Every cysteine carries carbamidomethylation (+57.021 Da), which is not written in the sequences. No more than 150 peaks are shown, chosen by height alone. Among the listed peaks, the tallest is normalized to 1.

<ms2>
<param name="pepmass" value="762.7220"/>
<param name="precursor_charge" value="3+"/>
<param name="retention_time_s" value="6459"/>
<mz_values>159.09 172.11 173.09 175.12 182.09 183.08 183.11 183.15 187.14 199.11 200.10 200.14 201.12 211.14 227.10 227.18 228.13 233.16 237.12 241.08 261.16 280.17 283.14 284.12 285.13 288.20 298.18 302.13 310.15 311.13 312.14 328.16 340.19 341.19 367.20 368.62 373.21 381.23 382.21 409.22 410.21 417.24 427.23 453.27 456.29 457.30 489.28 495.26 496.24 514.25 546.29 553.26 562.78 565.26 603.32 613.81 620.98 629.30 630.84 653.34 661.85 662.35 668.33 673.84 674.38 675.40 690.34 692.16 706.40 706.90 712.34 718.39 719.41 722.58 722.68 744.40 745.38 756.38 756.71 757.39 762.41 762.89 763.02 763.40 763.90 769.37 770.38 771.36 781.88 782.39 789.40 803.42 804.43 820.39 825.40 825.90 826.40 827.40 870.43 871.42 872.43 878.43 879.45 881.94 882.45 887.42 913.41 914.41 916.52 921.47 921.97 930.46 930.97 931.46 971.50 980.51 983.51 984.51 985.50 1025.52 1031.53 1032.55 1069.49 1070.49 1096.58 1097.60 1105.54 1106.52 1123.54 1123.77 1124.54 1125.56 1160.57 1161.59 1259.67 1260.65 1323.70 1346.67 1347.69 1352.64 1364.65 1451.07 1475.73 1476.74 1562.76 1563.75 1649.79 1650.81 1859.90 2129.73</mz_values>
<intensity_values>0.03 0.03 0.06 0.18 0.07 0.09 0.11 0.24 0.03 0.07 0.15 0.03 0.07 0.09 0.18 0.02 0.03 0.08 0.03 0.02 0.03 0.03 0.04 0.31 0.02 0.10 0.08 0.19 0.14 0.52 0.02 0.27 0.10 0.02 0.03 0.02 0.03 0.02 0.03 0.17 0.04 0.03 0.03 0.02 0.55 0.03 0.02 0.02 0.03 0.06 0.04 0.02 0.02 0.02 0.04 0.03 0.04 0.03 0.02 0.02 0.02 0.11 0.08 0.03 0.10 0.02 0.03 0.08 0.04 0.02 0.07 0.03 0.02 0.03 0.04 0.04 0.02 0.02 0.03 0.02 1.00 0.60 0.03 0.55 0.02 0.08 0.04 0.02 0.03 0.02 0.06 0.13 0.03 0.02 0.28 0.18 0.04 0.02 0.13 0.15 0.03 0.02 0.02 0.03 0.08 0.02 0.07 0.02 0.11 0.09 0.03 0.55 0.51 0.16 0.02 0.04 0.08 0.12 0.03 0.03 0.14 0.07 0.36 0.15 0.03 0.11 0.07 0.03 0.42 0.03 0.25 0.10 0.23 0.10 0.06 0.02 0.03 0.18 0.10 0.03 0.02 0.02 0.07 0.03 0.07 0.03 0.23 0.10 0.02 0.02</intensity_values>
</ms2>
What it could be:
- QAQVPISSESVEDIEKEELR (99%)
Modifications: none
Elemental formula: C96H160N26O38
Mass error: +2.4 ppm
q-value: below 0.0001
Species: Mus musculus
Neutral mass: 2285.144 Da
Assigned peaks:
- y16++, 930.46
- b3-NH3, 311.13
- y16++ iso1, 930.97
- y14++, 825.40
- b3, 328.16
- int PI-CO, 183.15
- y14, 1649.79
- y9, 1160.57
- y11, 1346.67
- y14++ iso1, 825.90
- y1, 175.12
- b4-H2O, 409.22
- y16++ iso2, 931.46
- b2, 200.10
- b3-H2O, 310.15
- y8, 1031.53
- y6, 803.42
- int IS-H2O, 183.11
- y7, 916.52
- y2, 288.20
- y5, 674.38
- y16-H2O++, 921.47
- int PI, 211.14
- b2-NH3, 183.08
- int PIS, 298.18
- y12, 1475.73
- int IS, 201.12
- b2-H2O, 182.09
- y13, 1562.76
- y10, 1259.67
- int PISSE, 514.25
- y4, 546.29
- b7-H2O, 706.40
- y14++ iso2, 826.40
- y15++, 881.94
- y16-H2O++ iso1, 921.97
- y3, 417.24
- b4, 427.23
- int PIS-H2O, 280.17
- a2, 172.11
- int QV, 228.13
- b13-H2O, 1352.64
- int QV-CO, 200.14
- y11++, 673.84
- y13++, 781.88
- y12 iso1, 1476.74
- parent-H2O+++, 756.71
- y17-NH3++, 971.50
- y16, 1859.90
- y13++ iso1, 782.39
- b3-NH3 iso1, 312.14

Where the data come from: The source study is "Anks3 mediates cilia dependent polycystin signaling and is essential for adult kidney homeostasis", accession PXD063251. Sample source (organism): Mus musculus. Anti-Anks3 immunoprecipitation with Protein G magnetic beads; SDS-PAGE, 75 kDa band excised, in-gel reduction, alkylation and trypsin digestion; nanoACQUITY C18 nanoLC, Orbitrap HCD MS/MS, label-free quantitation, triplicate injections. Conditions of this sample: strain: Pkd1 flox/flox; Pax8rtTA; TetOCre; material: primary kidney cell culture; extract: anti-Anks3 immunoprecipitate, 75 kDa gel band. Peptides were generated by digestion with trypsin. Which instrument? Q Exactive Plus.